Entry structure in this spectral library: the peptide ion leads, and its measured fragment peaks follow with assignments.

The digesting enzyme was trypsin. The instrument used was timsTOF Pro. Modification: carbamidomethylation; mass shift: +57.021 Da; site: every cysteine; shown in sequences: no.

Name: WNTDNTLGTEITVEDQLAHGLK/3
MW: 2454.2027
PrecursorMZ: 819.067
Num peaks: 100
214.09 294
284.10 979 b2-NH3
301.13 380 b2
307.14 271
312.15 316
317.21 713 y3
357.15 604
359.16 313
382.17 333
414.15 299
415.23 338
417.46 284
453.68 343
455.70 331
470.04 291
484.21 338
484.24 299
488.75 294
500.17 469 b4-NH3
502.18 291
517.20 372 b4
525.31 422 y5
549.24 422
553.76 331
555.29 760 y10^2
592.26 382
597.81 336
603.28 286
605.82 308 y11^2
615.31 323
638.39 365 y6
651.32 281
661.24 274
662.86 530
665.80 296
666.29 402
674.30 481
680.22 264
689.81 318
697.81 271
713.36 639
714.02 301
715.25 331 b6-NH3
716.27 306
732.28 380 b6
732.37 377
746.36 301
751.37 668
783.37 294
784.91 355
787.83 370
791.21 318
798.43 301
802.06 308
802.38 390
805.91 589 y15^2
806.40 735
807.39 501
807.91 488
808.39 913
809.27 279
810.33 765
813.07 382 prec-H2O^3
813.39 770 prec-NH3^3
813.70 276
814.05 318
816.36 355
820.84 276
832.36 284
835.29 323
857.38 271
857.40 304
862.96 478
881.47 592
881.48 441 y8
887.35 304
888.93 276
902.39 427 b8
912.97 545 y17^2
913.99 296
945.43 301
956.49 390
961.48 284 y18-NH3^2
961.99 437 y18-NH3^2 M+1
973.43 279
986.41 404 b9-NH3
1010.51 999 y9
1020.01 345
1027.51 461 y19^2
1031.58 400
1072.14 271
1078.04 982 y20^2
1084.02 345
1109.59 849 y10
1135.56 849
1192.56 266
1210.62 380 y11
1211.63 434 y11 M+1
1212.63 521 y11 M+2
1323.71 328 y12
Confidence: 99%

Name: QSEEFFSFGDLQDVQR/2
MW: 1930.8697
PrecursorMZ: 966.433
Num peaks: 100
299.14 85
341.24 73
345.13 165 b3
379.17 81
402.24 147 y3
427.17 67
439.14 78
457.15 123 b4-NH3
458.17 91
459.15 128
465.20 91
466.20 114
474.18 318 b4
475.17 121
485.43 68
522.21 86
531.29 121
554.34 92
573.23 109
577.22 80
603.22 96
603.24 230 b5-H2O
604.21 519 b5-NH3
621.24 390 b5
628.29 110
628.32 66
645.33 84 y5
646.33 166
648.30 131
673.34 73
679.25 74
702.37 84
705.35 112
706.27 81
734.43 81
742.31 123
751.28 69 b6-NH3
752.29 341
758.52 81
759.41 109
769.30 86
804.39 79
810.43 229
812.43 130
814.40 117
815.33 87
820.30 82
822.31 85
838.36 67
840.42 119
841.31 115
844.34 66
855.36 85 b7
861.36 104
862.37 103
873.43 111 y7
873.46 189
902.40 102 y15^2
903.91 92
910.37 118
914.40 88
919.45 70
924.80 102
927.44 66
930.43 90
930.46 377 y8
931.44 118
934.86 67
944.40 64
945.38 102
951.42 109
952.47 99
954.39 79
956.96 125
957.43 609 prec-H2O^2
957.92 999 prec-NH3^2
959.39 97
959.43 232
960.20 139
968.14 111
968.36 227
968.40 117
968.80 106
969.01 123
971.76 112
975.42 73
984.39 175 b8-H2O
1004.42 82
1005.50 103
1016.57 122
1031.49 155
1076.51 119
1077.52 195 y9
1130.54 67
1164.55 572 y10
1165.53 74
1167.55 158
1274.54 102
1311.60 72 y11
1363.59 71
Confidence: 99%

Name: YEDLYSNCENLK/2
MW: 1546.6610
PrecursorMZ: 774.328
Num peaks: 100
262.13 62
265.11 167 a2
293.11 97 b2
327.14 75
338.08 67
344.16 98
355.11 55
392.14 69
408.14 999 b3
410.13 87
410.15 93
410.22 73
435.22 57
439.22 65
480.22 54
493.23 244 a4
503.25 70
503.27 70
514.73 63
521.22 86 b4
521.24 62
522.30 78
522.31 101
523.23 56
525.13 54
547.24 65
554.27 52
569.74 85
572.19 62
572.20 59
574.78 74
583.24 70
589.17 54
589.79 99
591.23 53
595.29 65
596.31 69
599.28 63
602.29 62
605.26 67
606.19 53
607.25 55
620.78 60
622.29 55
627.27 89
631.15 64
631.24 53
640.18 104
643.23 73
653.23 62
653.26 87
656.29 157 a5
659.34 80
661.84 56
670.28 99
674.78 81
684.27 75
684.29 70 b5
685.29 133
686.22 54
693.31 75
697.79 60
709.77 64
716.34 53
721.75 87
723.27 67
727.35 95
735.28 76
743.31 70
743.34 82
748.30 86
752.31 91
753.37 70
754.36 78
760.32 59 y6-NH3
764.78 65
767.67 97
776.27 65
776.38 710
776.40 57
777.35 291 y6
792.34 55
814.43 63
827.29 63
841.31 55
848.39 64
848.46 73
864.38 448 y7
867.55 70
886.40 58
924.40 65
959.77 61
994.32 64
1011.43 55
1027.45 292 y8
1028.44 376
1029.42 62
1141.53 122
1255.55 127 y10
1384.58 55 y11
Confidence: 99%

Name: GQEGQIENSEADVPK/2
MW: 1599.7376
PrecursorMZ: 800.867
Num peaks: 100
209.12 130
243.06 153
258.11 171
298.11 198 b3-NH3
316.12 103
316.13 166
371.16 115
372.15 124 b4
373.58 115
374.15 119
385.13 100
389.06 131
389.18 171
394.17 150
412.14 104
421.14 177
427.17 130
443.17 148
458.25 248 y4
466.15 151
467.21 142
470.64 243
472.30 157
474.09 156
482.20 145 b5-H2O
483.17 150 b5-NH3
484.18 156
486.69 121
496.15 169
500.21 239 b5
500.22 116
513.18 147
527.23 141
529.29 127 y5
551.27 200 y10^2
557.25 207
568.27 274
578.25 106
584.17 150
595.26 181
603.31 101
608.71 128
613.29 263 b6
618.28 124
629.75 190
646.22 107
658.33 178 y6
672.50 145
682.35 195
700.32 221
708.34 400 y13^2
710.25 131
714.33 200
723.56 142
727.29 112
727.51 136
728.80 106
736.35 121
743.33 151
746.37 478
748.11 187
751.39 198
758.29 131
759.30 269
769.29 101
769.81 122
783.80 122
791.85 227 prec-H2O^2
792.33 218
793.30 168
793.37 139
794.77 175
795.36 107
802.92 144
803.00 162
803.29 125
807.35 106
808.41 162
810.23 142
841.36 159
856.38 144 b8
857.38 153 b8 M+1
859.40 493 y8
860.42 106
861.41 178
861.44 266
901.38 133
927.38 112
988.44 843
988.47 113 y9
989.44 999
1026.41 107
1101.52 471 y10
1164.48 122
1170.49 144
1214.41 154
1229.60 104 y11
1269.60 118 y12-NH3
1313.51 116
1417.64 151
Confidence: 99%